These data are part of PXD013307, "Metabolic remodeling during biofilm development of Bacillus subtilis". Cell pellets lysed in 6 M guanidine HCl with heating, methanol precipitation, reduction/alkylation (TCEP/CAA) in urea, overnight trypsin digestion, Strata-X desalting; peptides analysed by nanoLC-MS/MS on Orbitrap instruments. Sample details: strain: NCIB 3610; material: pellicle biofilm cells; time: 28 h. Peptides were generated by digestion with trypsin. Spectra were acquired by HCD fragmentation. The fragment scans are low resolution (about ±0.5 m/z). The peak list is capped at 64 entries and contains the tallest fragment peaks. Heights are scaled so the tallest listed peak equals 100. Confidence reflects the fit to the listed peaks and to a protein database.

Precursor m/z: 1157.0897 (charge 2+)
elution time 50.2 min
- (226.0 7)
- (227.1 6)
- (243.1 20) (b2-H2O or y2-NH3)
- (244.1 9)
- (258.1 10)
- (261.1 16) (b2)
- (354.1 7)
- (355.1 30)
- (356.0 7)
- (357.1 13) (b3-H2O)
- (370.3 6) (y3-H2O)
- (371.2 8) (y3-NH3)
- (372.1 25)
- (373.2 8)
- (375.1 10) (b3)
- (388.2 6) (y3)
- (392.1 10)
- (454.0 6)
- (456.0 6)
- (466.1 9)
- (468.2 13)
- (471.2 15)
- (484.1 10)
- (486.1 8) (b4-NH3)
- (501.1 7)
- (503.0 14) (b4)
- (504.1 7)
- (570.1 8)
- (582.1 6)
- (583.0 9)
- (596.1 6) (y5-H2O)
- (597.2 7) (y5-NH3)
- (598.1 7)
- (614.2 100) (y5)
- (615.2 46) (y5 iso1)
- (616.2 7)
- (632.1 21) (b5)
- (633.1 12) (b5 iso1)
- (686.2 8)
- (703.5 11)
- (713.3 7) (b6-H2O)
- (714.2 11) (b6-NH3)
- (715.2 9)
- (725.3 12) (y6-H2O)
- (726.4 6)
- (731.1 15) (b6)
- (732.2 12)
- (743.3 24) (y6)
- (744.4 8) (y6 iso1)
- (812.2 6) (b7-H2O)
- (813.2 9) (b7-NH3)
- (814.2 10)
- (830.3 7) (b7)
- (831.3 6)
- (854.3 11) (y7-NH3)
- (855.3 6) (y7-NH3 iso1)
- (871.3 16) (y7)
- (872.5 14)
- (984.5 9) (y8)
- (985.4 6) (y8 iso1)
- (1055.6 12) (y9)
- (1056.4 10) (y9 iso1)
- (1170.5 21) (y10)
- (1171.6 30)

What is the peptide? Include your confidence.
MENQEVVLSIDAIQEPEQIK (99%)

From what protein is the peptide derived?
Intracellular proteinase inhibitor (ipi, P39804), residues 1 to 20.